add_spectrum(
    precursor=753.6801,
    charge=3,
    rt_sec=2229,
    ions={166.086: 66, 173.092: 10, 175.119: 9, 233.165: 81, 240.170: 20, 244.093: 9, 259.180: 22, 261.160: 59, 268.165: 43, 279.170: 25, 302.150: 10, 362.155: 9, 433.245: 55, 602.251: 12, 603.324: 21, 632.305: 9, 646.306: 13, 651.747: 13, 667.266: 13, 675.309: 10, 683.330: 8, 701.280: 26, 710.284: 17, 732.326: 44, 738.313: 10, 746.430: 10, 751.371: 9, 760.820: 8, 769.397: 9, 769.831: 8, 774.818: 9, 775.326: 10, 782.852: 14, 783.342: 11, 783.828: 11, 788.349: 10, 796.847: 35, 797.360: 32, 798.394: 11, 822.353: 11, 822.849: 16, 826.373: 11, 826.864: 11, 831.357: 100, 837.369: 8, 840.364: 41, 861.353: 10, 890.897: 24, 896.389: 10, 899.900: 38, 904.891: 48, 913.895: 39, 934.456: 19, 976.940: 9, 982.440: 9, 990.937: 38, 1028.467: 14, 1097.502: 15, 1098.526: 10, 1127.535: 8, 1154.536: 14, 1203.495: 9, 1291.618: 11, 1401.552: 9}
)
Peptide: FIVNEGHHYGHGDESFPGLF
Confidence: 0.99
Modifications: none
Formula: C105H139N27O30
Cleavages seen: 10 of 19
From protein: Larval serum protein 2 (Lsp2, Q24388)
Position in protein: 378-397
Organism: Drosophila melanogaster
Measured neutral mass: 2258.018 Da
Cleavage: one end was not made by the enzyme
Fragment matches: 166.086 = y1 | 279.170 = y2 | 433.245 = y4 | 261.160 = b2 | 934.456 = b8 | 1154.536 = b10 | 646.306 = b11 2+ | 732.326 = b13 2+ | 796.847 = b14 2+ | 840.364 = b15 2+ | 913.895 = b16 2+ | 990.937 = b18 2+ | 831.357 = b15-H2O 2+ | 904.891 = b16-H2O 2+ | 233.165 = a2 | 244.093 = int(NE) | 268.165 = int(PGL) | 302.150 = int(FPG)

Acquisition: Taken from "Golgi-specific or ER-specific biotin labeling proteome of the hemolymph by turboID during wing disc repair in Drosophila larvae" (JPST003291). Organism: Drosophila melanogaster. Sample conditions: material: larval hemolymph; genotype: fat body Mgat2-V5-TurboID (Golgi-targeted); treatment: wing disc ablation. For digestion, trypsin was used. Peptides were fragmented with HCD and the spectra were recorded on Q Exactive.